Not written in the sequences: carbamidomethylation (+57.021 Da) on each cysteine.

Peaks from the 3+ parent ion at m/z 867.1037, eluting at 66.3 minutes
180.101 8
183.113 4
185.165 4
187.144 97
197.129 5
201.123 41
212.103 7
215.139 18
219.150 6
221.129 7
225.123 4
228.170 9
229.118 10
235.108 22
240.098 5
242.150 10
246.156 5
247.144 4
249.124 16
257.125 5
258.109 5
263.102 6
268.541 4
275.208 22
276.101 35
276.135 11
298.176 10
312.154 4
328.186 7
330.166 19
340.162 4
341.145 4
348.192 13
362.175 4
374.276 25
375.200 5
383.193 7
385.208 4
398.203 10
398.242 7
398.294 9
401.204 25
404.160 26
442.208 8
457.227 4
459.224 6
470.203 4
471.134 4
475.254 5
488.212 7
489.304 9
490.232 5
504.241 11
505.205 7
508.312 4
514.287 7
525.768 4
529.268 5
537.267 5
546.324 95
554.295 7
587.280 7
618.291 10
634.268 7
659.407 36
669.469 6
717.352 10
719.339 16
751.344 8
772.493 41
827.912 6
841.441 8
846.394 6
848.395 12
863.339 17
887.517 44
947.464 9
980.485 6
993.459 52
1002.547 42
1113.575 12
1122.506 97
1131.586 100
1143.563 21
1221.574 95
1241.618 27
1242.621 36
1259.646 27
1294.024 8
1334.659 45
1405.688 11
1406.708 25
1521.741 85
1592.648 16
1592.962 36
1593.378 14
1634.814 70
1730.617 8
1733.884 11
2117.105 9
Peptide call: TLM[Oxidation]QQTFVLDFQEDDLIGDVKK (99%)
Modified residues: oxidation on M3
Calculated mass: 2598.2887 Da
Precursor mass error: +0.2 ppm
Protein: UV excision repair protein RAD23 (Rad23, A9CBJ4)
Protein's organism: Schistosoma mansoni
Labelled peaks:
y(2) +KK 275.208
y(3) +V 374.276
y(4) +D 489.304
y(5) +G 546.324
y(6) +I 659.407
y(7) +L 772.493
y(8) +D 887.517
y(9) +D 1002.547
y(10) +E 1131.586
y(11) +Q 1259.646
y(12) +F 1406.708
y(13) +D 1521.741
y(14) +L 1634.814
y(15) +V 1733.884
b(2) +TL 215.139
b(3) +M[Oxidation] 362.175
b(4) +Q 490.232
b(5) +Q 618.291
b(6) +T 719.339
y(10)-H2O 1113.575
y(11)-NH3 1242.621
b(2)-H2O 197.129
b(3)-CH4SO 298.176
b(5)-CH4SO 554.295
b(7)-H2O 848.395
b(8)-H2O 947.464
a(2) 187.144
int LD-CO 201.123
int FV-CO 219.150
int TF-CO 221.129
int VK 228.170
int LD 229.118
int DF-CO 235.108
int QE-H2O 240.098
int FV 247.144
int TF 249.124
int QQ 257.125
int QE 258.109
int DF 263.102
int M[Oxidation]Q 276.101
int FQ 276.135
int VLD 328.186
int TFV 348.192
int IGDV 385.208
int M[Oxidation]QQ 404.160
int DDLI 457.227
int FVLD 475.254
int M[Oxidation]QQT 505.205

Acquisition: In terms of species, the sample is from Schistosoma mansoni. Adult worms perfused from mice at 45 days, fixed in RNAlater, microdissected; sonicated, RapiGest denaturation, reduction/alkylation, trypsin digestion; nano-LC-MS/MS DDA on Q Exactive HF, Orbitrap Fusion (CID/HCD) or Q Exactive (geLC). Experimental condition: material: esophageal fragment; time: adult, 45 days after mouse infection. The peptides result from digestion with trypsin.